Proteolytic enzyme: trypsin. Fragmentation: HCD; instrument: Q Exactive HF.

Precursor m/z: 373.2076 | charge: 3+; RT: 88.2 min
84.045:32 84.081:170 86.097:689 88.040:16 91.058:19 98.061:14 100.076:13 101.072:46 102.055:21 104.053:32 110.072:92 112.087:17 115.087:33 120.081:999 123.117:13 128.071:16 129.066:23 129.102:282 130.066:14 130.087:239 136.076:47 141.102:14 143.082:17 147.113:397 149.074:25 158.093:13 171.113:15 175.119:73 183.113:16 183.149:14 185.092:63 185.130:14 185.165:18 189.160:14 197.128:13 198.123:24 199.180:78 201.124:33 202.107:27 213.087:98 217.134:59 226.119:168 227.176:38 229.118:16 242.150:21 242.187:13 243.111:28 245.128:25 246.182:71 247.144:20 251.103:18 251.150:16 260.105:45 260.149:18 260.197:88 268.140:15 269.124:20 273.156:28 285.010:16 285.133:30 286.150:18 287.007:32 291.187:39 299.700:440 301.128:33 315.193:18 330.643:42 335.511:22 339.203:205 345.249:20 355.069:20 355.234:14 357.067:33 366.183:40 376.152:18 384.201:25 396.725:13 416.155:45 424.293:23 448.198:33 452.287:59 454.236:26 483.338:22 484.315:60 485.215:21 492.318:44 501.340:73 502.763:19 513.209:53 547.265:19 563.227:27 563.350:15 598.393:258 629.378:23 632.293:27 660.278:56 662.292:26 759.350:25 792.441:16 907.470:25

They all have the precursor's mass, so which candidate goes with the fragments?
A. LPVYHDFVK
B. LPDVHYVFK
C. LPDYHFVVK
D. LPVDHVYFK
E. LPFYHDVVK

C. Matched b and y ions: 6 for A, 7 for B, 11 for C, 4 for D and 6 for E.

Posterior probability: 0.99
Labelled peaks:
| m/z | ion |
|---|---|
| 84.081 | immonium K-NH3 |
| 86.097 | immonium L/I |
| 88.040 | immonium D |
| 110.072 | immonium H |
| 120.081 | immonium F |
| 129.102 | y1-H2O+ |
| 130.087 | y1-NH3+ |
| 136.076 | immonium Y |
| 147.113 | y1+ |
| 183.149 | a2+ |
| 185.092 | internal PD-CO |
| 213.087 | internal PD |
| 246.182 | y2+ |
| 247.144 | internal FV |
| 285.133 | internal HF |
| 301.128 | internal YH |
| 315.193 | y5++ |
| 335.511 | y8+++ |
| 345.249 | y3+ |
| 376.152 | internal PDY |
| 384.201 | internal HFV |
| 396.725 | y6++ |
| 416.155 | internal DYH |
| 448.198 | internal YHF |
| 454.236 | y7++ |
| 492.318 | y4+ |
| 502.763 | y8++ |
| 513.209 | internal PDYH |
| 547.265 | internal YHFV |
| 563.227 | internal DYHF |
| 629.378 | y5+ |
| 660.278 | internal PDYHF |
| 759.350 | internal PDYHFV |
| 792.441 | y6+ |
| 907.470 | y7+ |